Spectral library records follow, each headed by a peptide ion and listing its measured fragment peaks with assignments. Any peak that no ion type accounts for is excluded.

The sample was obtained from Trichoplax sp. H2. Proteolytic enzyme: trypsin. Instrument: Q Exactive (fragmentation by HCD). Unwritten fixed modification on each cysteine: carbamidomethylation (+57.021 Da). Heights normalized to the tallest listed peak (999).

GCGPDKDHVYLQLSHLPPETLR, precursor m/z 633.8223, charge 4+
175.118	208	y1
183.148	61	internal LP-CO
201.123	79	internal LS
211.143	57	internal LP
218.058	83	b2
251.149	60	internal HL
308.175	119	y5^2
356.701	631	y6^2
434.172	143	b8^2
483.707	75	b9^2
569.932	68	b15^3
570.267	94	b15^3 iso1
615.342	354	y5
685.807	92	b12^2
712.395	999	y6
742.354	77	b13^2
753.391	72	y19^3
776.860	97	b14-H2O^2
783.928	69	y13^2
785.866	87	b14^2
825.482	93	y7
854.393	55	b15^2
854.892	71	b15^2 iso1
867.327	68	b8
P(correct): 0.99

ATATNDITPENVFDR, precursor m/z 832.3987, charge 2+
145.096	82	a2
155.081	168	b2-H2O
173.092	194	b2
175.119	478	y1
216.098	186	internal TN
226.118	236	b3-H2O
230.077	62	internal ND
287.133	30	internal ATN
290.145	32	y2
327.166	110	b4-H2O
331.124	144	internal TND
343.161	32	internal NDI
345.175	104	b4
402.160	99	internal ATND
437.215	143	y3
444.209	26	internal TNDI
556.232	72	b6-H2O
557.221	99	b6-NH3
574.245	86	b6
650.324	85	y5
669.320	72	b7-H2O
670.299	26	b7-NH3
788.376	26	b8
876.419	999	y7
959.448	27	y8-H2O
977.465	633	y8
1090.550	238	y9
1205.572	209	y10
1319.616	159	y11
1420.655	62	y12
P(correct): 0.99

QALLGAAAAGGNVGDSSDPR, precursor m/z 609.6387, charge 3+
172.071	20	internal GN
175.119	195	y1
200.103	66	b2
229.093	45	internal GGN
242.149	33	internal LGA
255.143	31	y2-NH3
271.139	19	internal GNV
272.171	999	y2
296.160	20	b3-NH3
300.130	19	internal AGGN
313.186	85	b3
328.159	33	internal GGNV
466.266	19	b5-NH3
537.307	41	b6-NH3
554.329	20	b6
561.265	72	y5
678.392	53	b8-H2O
696.403	50	b8
733.310	245	y7
832.381	40	y8
P(correct): 0.99

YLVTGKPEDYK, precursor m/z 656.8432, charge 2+
102.055	26	immonium E
129.102	452	y1-H2O
130.086	63	y1-NH3
136.076	801	immonium Y
147.112	245	y1
173.127	40	internal VT-CO
186.124	40	internal GK
201.124	39	internal VT
249.159	999	a2
277.154	698	b2
287.170	39	internal TGK
310.175	425	y2
342.128	32	internal PED
376.220	35	b3
425.198	42	y3
469.233	39	y8^2
477.275	35	b4
518.769	186	y9^2
575.311	55	y10^2
651.298	312	y5
779.385	41	y6
836.411	225	y7
937.461	318	y8
1003.500	141	b9
1036.528	280	y9
P(correct): 0.99

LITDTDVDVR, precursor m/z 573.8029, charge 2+
86.097	999	immonium L/I
175.119	81	y1
189.087	12	internal TD-CO
199.180	879	a2
215.138	20	internal IT
217.082	40	internal TD
227.175	205	b2
274.187	340	y2
389.216	12	y3
488.281	47	y4
603.311	23	y5
704.355	140	y6
819.378	80	y7
902.422	13	y8-H2O
920.428	340	y8
P(correct): 0.99

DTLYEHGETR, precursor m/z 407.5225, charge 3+
74.061	220	immonium T
84.045	149	immonium E-H2O
86.097	999	immonium L/I
88.040	248	a1
102.055	68	immonium E
110.071	472	immonium H
112.087	23	immonium R-NH3
136.075	827	immonium Y
158.092	23	y1-NH3
175.119	134	y1
187.144	167	internal TL-CO
189.087	584	a2
197.128	192	internal TL-H2O
199.071	69	b2-H2O
215.139	27	internal TL
217.081	181	b2
249.098	28	internal EH-H2O
249.159	268	internal LY-CO
265.118	135	internal YE-CO
267.108	29	internal EH
276.166	333	y2
277.154	63	internal LY
293.111	61	internal YE
300.148	713	y5^2
312.156	56	b3-H2O
355.663	215	y6-H2O^2
364.670	96	y6^2
405.206	27	y3
430.170	28	internal YEH
446.201	251	y7^2
462.229	336	y4
502.741	82	y8^2
599.288	116	y5
P(correct): 0.99